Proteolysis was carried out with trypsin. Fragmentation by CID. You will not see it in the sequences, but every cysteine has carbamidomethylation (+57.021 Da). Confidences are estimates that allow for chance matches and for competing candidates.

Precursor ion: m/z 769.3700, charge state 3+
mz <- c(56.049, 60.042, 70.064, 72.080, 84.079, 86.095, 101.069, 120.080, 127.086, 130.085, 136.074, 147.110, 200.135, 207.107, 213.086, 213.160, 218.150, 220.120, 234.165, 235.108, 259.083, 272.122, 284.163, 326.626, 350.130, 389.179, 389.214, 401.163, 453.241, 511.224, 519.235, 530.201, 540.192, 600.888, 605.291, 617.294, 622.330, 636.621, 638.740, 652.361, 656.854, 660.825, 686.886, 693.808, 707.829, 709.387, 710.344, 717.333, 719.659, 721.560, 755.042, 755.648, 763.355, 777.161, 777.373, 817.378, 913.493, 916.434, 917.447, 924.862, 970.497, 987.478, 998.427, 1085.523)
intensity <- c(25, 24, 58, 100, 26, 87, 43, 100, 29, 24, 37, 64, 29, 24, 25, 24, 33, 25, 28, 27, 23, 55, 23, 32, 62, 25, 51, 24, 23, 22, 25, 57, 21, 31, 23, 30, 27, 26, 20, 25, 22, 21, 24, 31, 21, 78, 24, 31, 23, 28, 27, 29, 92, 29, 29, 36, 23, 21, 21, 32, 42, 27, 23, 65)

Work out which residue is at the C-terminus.
The residue is lysine (K).

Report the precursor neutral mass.
2305.088 Da; that is (m/z − 1.00728) times 3.

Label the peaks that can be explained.
70.06  P immonium
72.08  V immonium
84.08  K-17 immonium
86.10  L/I immonium
120.08  F immonium
130.09  y1-17
136.07  Y immonium
147.11  y1
213.09  int DP
218.15  y2
235.11  int SF
389.21  b3
605.29  b5
617.29  int PDVASF
652.36  y6
709.39  y7
763.36  precursor-18^3
817.38  b7
913.49  y9
916.43  b8
970.50  y10
987.48  b9
1085.52  y11

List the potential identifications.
{"FLQTDPDVASFDGGFGSAYLAK": "99%"}

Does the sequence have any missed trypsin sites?
None present.

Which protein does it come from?
1,4-dihydroxy-2-naphthoyl-CoA synthase (menB, I3R4S7), residues 172 to 193.

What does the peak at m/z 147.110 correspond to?
Assignment for m/z 147.110: y1, i.e. the last residue (K), charge 1+.

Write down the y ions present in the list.
y1, y2, y6, y7, y9, y10 and y11.